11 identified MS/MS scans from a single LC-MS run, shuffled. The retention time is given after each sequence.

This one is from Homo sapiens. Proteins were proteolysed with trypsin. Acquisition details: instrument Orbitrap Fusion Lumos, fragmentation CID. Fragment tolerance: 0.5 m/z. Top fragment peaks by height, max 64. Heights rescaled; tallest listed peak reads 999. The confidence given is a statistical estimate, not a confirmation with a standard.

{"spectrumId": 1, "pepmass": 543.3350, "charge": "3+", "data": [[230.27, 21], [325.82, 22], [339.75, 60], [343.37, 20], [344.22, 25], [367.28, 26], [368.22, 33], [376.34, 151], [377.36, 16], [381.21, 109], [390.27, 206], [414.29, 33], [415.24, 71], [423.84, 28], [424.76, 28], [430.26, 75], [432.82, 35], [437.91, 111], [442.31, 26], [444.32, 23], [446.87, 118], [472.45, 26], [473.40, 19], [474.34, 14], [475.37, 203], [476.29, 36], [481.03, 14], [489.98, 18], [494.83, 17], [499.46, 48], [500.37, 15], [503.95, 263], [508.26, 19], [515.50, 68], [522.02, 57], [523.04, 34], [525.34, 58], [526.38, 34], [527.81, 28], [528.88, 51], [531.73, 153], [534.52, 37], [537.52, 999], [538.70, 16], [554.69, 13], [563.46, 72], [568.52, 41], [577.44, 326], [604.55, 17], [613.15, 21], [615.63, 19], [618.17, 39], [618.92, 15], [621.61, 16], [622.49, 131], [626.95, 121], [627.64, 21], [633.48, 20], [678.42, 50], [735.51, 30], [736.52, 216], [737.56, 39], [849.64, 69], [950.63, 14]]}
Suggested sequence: [TMT6plex]-ITPHTLNFVK[TMT6plex]
How sure: secure, 99%
Fragment assignments:
mz,ion
339.75,b4(2+)
343.37,b1
376.34,y1
377.36,y1 13C
381.21,b5-18(2+)
390.27,b5(2+)
437.91,b6-18(2+)
444.32,b2
446.87,b6(2+)
475.37,y2
476.29,y2 13C
503.95,b7(2+)
537.52,parent-18(3+)
577.44,b8(2+)
622.49,y3
626.95,b9(2+)
678.42,b4
736.52,y4
737.56,y4 13C
849.64,y5
950.63,y6
Eluted at 97.6 min

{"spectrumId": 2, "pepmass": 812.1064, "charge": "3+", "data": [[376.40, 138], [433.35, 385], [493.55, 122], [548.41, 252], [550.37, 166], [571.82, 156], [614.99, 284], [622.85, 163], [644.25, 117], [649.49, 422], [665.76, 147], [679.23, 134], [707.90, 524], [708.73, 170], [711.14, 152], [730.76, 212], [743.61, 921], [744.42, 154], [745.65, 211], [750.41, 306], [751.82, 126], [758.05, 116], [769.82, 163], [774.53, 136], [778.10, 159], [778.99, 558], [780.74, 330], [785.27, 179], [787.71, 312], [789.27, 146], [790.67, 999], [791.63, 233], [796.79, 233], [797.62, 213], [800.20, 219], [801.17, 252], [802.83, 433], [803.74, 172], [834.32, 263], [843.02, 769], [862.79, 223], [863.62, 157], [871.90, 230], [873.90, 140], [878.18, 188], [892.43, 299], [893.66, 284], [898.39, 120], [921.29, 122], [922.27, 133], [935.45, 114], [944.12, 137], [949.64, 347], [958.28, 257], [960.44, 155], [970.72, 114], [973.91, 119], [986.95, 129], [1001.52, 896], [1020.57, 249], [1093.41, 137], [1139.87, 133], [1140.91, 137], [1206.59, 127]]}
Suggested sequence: [TMT6plex]-RSALQSINEWAAQTTDGK[TMT6plex]
How sure: secure, 99%
Fragment assignments:
mz,ion
376.40,y1
433.35,y2
493.55,b7(2+)
548.41,y3
550.37,b8(2+)
614.99,b9(2+)
649.49,y4
707.90,b10(2+)
743.61,b11(2+)
750.41,y5
778.99,b12(2+)
843.02,b13(2+)
944.12,b15(2+)
949.64,y7
1001.52,b16(2+)
1020.57,y8
Eluted at 113.3 min

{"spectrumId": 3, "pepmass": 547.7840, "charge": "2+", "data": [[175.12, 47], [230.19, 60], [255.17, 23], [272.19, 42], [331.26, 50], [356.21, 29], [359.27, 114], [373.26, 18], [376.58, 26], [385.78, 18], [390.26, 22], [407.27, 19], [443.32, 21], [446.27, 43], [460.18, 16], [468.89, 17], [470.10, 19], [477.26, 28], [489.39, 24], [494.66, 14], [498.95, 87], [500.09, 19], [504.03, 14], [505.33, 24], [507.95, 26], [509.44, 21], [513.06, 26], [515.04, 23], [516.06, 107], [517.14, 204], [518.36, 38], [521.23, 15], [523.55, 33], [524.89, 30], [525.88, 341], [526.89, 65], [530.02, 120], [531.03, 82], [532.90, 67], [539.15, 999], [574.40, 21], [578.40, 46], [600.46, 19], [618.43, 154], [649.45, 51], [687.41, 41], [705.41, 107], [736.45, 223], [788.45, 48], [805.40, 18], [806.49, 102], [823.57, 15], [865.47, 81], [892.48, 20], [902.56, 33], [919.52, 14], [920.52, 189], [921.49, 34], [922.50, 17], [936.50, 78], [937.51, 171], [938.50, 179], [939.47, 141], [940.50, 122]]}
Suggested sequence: [TMT6plex]-ESATSTNR
How sure: secure, 99%
Fragment assignments:
mz,ion
175.12,y1
272.19,y2-17
331.26,a1
359.27,b1
390.26,y3
446.27,b2
477.26,y4
489.39,a3
539.15,parent-18(2+)
578.40,y5
618.43,b4
649.45,y6
687.41,b5-18
705.41,b5
736.45,y7
788.45,b6-18
806.49,b6
892.48,a7
902.56,b7-18
920.52,b7
921.49,b7 13C
Eluted at 11.9 min

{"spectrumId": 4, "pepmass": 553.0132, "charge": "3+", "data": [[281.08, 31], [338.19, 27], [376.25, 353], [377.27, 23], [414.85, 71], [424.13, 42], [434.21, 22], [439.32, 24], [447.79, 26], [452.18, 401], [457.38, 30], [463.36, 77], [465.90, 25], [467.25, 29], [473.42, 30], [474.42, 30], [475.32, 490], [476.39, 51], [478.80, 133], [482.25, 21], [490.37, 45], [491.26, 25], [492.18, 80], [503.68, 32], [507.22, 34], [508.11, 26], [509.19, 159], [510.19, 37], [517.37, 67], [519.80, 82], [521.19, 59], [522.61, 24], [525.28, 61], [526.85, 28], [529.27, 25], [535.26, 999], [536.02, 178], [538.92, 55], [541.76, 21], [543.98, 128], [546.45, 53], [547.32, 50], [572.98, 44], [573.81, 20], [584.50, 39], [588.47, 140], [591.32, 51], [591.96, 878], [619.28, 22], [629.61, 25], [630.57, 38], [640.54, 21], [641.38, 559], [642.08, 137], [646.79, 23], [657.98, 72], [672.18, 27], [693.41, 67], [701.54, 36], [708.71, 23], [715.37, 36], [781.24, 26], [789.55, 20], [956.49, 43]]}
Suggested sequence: [TMT6plex]-EQEVLQLLVK[TMT6plex]
How sure: secure, 99%
Fragment assignments:
mz,ion
376.25,y1
377.27,y1 13C
475.32,y2
476.39,y2 13C
478.80,b6(2+)
535.26,b7(2+)
588.47,y3
591.96,b8(2+)
641.38,b9(2+)
701.54,y4
715.37,b4
956.49,b6
Eluted at 131.1 min

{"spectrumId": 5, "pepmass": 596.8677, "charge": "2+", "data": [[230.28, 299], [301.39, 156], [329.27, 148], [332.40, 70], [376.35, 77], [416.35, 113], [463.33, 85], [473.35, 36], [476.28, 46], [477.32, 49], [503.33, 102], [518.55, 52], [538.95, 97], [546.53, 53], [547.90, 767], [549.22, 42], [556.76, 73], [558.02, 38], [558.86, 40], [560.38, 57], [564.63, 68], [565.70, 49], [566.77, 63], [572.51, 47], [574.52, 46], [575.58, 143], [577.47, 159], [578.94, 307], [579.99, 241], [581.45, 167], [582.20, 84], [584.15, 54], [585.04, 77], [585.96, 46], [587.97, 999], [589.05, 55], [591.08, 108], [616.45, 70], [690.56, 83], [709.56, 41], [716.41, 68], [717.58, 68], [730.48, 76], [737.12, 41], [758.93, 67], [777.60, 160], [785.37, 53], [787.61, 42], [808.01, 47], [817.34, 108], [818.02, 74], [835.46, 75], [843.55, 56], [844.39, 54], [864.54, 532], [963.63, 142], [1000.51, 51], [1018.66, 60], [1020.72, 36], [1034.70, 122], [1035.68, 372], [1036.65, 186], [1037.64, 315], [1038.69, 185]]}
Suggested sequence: [TMT6plex]-VSSLNSK[TMT6plex]
How sure: secure, 99%
Fragment assignments:
mz,ion
301.39,a1
329.27,b1
376.35,y1
416.35,b2
463.33,y2
503.33,b3
560.38,y3-17
577.47,y3
587.97,parent-18(2+)
616.45,b4
690.56,y4
730.48,b5
777.60,y5
864.54,y6
Eluted at 47.9 min

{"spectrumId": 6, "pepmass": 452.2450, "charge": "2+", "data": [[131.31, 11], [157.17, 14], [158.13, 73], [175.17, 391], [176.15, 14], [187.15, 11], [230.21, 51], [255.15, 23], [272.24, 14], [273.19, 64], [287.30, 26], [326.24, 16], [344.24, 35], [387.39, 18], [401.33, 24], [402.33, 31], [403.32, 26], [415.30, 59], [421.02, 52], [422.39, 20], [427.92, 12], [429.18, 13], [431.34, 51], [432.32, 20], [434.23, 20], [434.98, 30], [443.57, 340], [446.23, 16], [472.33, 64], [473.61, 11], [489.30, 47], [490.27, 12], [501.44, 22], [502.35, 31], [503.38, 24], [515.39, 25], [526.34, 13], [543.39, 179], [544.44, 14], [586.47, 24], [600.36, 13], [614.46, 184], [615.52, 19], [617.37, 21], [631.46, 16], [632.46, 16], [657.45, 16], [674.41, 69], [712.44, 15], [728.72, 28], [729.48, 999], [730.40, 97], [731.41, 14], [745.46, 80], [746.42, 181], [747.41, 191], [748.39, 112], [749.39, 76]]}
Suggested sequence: [TMT6plex]-GQGAADR
How sure: secure, 99%
Fragment assignments:
mz,ion
158.13,y1-17
175.17,y1
273.19,y2-17
287.30,b1
344.24,y3-17
415.30,b2
443.57,parent-18(2+)
472.33,b3
489.30,y5
490.27,y5 13C
515.39,a4
543.39,b4
544.44,b4 13C
614.46,b5
615.52,b5 13C
617.37,y6
729.48,b6
730.40,b6 13C
Eluted at 10.3 min

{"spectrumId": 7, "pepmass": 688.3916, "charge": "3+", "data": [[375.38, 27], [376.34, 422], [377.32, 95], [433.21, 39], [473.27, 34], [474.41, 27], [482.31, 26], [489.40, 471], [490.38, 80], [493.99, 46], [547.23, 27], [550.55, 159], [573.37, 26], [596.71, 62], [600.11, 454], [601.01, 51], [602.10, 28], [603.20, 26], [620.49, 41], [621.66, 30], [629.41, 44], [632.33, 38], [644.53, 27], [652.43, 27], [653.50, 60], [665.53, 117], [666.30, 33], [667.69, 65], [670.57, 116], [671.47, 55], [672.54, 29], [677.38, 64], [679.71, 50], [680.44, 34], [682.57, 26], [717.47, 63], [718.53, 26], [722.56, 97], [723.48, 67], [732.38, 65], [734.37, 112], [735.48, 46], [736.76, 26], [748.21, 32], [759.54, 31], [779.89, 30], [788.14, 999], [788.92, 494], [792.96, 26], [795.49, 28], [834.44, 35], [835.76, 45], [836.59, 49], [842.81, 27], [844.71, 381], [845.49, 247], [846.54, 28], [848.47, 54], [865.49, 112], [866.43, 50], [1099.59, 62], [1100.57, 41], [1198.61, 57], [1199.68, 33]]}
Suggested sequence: [TMT6plex]-LDVLSNDLVMNMLK[TMT6plex]
How sure: secure, 99%
Fragment assignments:
mz,ion
376.34,y1
377.32,y1 13C
489.40,y2
490.38,y2 13C
550.55,b8(2+)
600.11,b9(2+)
620.49,y3
652.43,b4-18
665.53,b10(2+)
670.57,b4
671.47,b4 13C
722.56,b11(2+)
734.37,y4
735.48,y4 13C
788.14,b12(2+)
844.71,b13(2+)
865.49,y5
866.43,y5 13C
1099.59,b8
1100.57,b8 13C
1198.61,b9
1199.68,b9 13C
Eluted at 150.7 min

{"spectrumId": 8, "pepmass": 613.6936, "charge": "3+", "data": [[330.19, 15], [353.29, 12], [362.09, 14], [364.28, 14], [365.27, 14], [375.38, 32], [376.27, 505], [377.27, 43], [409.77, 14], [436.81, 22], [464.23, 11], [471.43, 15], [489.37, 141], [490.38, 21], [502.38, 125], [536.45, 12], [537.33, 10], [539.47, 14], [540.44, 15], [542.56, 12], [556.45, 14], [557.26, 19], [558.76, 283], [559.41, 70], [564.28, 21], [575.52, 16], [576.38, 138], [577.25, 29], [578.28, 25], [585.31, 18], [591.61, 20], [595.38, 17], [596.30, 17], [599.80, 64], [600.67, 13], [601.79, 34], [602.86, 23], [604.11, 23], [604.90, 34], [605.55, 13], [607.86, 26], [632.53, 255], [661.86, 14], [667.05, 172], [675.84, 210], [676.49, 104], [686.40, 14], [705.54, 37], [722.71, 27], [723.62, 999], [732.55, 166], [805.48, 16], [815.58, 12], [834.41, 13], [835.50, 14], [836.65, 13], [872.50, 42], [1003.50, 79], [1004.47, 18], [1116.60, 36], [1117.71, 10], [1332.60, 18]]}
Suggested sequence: [TMT6plex]-ETLLEGMLFSLK[TMT6plex]
How sure: secure, 99%
Fragment assignments:
mz,ion
376.27,y1
377.27,y1 13C
436.81,b6(2+)
489.37,y2
490.38,y2 13C
502.38,b7(2+)
558.76,b8(2+)
559.41,y3-17
576.38,y3
607.86,parent-18(3+)
632.53,b9(2+)
667.05,b10-18(2+)
675.84,b10(2+)
705.54,y4-18
723.62,b11-18(2+) or y4
732.55,b11(2+)
872.50,b6
1003.50,b7
1004.47,b7 13C
1116.60,b8
1117.71,b8 13C
Eluted at 153.3 min

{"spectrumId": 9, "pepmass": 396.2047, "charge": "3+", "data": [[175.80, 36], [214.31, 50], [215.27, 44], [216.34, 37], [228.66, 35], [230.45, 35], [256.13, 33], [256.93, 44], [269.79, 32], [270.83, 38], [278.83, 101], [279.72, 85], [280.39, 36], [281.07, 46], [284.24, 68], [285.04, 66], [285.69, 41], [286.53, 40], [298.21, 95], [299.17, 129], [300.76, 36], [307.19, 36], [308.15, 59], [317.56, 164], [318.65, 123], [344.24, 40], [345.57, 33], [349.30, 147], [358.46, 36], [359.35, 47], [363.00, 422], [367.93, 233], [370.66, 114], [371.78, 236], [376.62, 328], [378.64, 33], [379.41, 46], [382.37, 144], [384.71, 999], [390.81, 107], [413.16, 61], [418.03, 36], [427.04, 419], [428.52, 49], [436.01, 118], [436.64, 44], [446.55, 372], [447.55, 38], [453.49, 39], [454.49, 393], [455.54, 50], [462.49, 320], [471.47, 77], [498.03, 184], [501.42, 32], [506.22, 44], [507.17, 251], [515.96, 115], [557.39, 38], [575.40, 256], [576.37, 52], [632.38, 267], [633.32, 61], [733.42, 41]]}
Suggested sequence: [TMT6plex]-SHTGEEAAR
How sure: secure, 99%
Fragment assignments:
mz,ion
317.56,y3 or b1
427.04,b6-18(2+) or y8-18(2+)
436.01,y8(2+) or b6(2+)
446.55,y4
447.55,y4 13C
454.49,b2
455.54,b2 13C
462.49,b7-18(2+)
498.03,b8-18(2+)
507.17,b8(2+)
575.40,y5
576.37,y5 13C
632.38,y6
633.32,y6 13C
Eluted at 10.5 min

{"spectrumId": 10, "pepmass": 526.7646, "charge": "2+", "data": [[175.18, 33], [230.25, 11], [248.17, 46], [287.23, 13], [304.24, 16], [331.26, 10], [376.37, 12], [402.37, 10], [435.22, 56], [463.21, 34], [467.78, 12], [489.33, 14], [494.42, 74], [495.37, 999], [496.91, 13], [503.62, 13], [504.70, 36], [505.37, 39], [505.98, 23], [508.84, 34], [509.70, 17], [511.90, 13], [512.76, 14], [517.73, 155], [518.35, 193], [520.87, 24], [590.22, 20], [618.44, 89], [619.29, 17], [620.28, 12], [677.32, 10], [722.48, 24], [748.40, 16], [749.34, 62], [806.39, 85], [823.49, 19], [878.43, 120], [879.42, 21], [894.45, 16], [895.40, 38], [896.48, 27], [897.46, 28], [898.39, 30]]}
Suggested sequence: [TMT6plex]-TASEMER
How sure: secure, 99%
Fragment assignments:
mz,ion
175.18,y1
304.24,y2
435.22,y3
517.73,parent-18(2+)
618.44,b4
619.29,b4 13C
722.48,y6
749.34,b5
878.43,b6
879.42,b6 13C
Eluted at 20.1 min

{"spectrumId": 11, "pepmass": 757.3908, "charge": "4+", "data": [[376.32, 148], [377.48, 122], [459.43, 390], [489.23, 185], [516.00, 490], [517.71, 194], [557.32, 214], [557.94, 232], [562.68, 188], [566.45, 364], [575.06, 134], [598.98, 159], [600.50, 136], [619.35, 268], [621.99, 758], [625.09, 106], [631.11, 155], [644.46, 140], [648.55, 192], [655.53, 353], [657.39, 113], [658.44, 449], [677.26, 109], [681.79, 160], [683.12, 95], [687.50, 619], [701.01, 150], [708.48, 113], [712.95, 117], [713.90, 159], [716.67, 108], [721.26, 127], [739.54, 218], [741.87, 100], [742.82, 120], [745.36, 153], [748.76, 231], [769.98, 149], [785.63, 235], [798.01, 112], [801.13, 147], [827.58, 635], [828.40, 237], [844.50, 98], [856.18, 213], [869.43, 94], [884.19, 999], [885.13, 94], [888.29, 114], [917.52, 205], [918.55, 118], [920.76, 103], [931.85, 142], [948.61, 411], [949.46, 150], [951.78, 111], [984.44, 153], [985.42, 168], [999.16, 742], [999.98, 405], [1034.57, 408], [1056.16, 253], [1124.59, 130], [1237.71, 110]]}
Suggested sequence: [TMT6plex]-ALGAIVYITEIDPIC[Carbamidomethyl]ALQAC[Carbamidomethyl]MDGFR
How sure: secure, 99%
Fragment assignments:
mz,ion
459.43,b7(2+)
516.00,b8(2+)
655.53,b5
721.26,y12(2+)
769.98,y13(2+)
827.58,y14(2+)
856.18,y7
884.19,y15(2+)
917.52,b7
918.55,b7 13C
948.61,y16(2+)
984.44,y8
999.16,y17(2+)
Eluted at 162.6 min